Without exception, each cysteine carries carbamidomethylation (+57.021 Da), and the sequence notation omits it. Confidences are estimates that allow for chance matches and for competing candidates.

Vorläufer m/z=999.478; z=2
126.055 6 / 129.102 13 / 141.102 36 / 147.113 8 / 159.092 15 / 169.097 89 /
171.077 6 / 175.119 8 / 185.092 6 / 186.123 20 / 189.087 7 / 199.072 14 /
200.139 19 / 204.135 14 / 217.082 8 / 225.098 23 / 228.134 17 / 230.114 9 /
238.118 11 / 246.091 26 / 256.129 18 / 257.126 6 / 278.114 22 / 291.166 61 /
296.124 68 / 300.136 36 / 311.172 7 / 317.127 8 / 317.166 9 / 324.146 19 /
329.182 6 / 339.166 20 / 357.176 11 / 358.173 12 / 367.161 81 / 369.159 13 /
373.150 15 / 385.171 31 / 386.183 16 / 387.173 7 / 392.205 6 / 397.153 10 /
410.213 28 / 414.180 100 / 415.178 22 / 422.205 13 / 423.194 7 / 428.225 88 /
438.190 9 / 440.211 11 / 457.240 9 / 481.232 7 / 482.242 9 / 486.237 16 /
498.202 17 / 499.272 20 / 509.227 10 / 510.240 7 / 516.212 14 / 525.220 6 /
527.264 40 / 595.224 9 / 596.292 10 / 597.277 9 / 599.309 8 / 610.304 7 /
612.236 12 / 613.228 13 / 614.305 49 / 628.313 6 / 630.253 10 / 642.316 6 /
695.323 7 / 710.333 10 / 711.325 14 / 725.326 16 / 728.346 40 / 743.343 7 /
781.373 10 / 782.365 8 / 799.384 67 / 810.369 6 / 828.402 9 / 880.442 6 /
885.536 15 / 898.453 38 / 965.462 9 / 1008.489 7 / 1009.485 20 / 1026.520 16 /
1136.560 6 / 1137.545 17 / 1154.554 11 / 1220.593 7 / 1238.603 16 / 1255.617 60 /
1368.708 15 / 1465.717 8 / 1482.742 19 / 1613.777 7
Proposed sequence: ESPAMNITQQVANWHSGK, probability 99%
Mods: none
Theoretical neutral mass: 1996.9425 Da
Share of listed intensity explained: 81%
Bonds covered: 14 of 17
From protein: UDP-N-acetyl-D-mannosamine dehydrogenase (rffD, B4F1W0)
Residues: 339-356
Residues the ladder does not order: E1-S2, P3-A4, T8-Q9
Explained peaks: 147.113 y1; 204.135 y2; 291.166 y3; 428.225 y4; 614.305 y5; 728.346 y6; 799.384 y7; 898.453 y8; 1026.520 y9; 1255.617 y11; 628.313 y11²⁺; 1368.708 y12; 1482.742 y13; 1613.777 y14; 217.082 b2; 385.171 b4; 516.212 b5; 630.253 b6; 743.343 b7; 129.102 y1-H2O; 186.123 y2-H2O; 410.213 y4-H2O; 596.292 y5-H2O; 597.277 y5-NH3; 710.333 y6-H2O; 711.325 y6-NH3; 781.373 y7-H2O; 782.365 y7-NH3; 880.442 y8-H2O; 1009.485 y9-NH3; 1136.560 y10-H2O; 1137.545 y10-NH3; 1238.603 y11-NH3; 1465.717 y13-NH3; 199.072 b2-H2O; 296.124 b3-H2O; 367.161 b4-H2O; 498.202 b5-H2O; 613.228 b6-NH3; 725.326 b7-H2O; 189.087 a2; 357.176 a4; 141.102 int PA-CO; 169.097 int PA; 185.092 int SP; 200.139 int NI-CO; 225.098 int HS; 228.134 int NI; 230.114 int TQ; 238.118 int SPA-H2O; 246.091 int MN; 256.129 int SPA; 257.126 int QQ; 300.136 int PAM; 311.172 int NIT-H2O; 317.127 int AMN; 324.146 int WH; 329.182 int NIT; 358.173 int TQQ; 414.180 int PAMN; 438.190 int NWH; 457.240 int NITQ; 509.227 int ANWH; 525.220 int NWHS; 527.264 int PAMNI; 159.092 W immonium

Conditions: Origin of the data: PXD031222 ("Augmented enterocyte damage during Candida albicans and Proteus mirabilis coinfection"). Species listed for the study: Candida albicans and Proteus mirabilis HI4320. Proteins were proteolysed with trypsin. Data acquired on Q Exactive HF.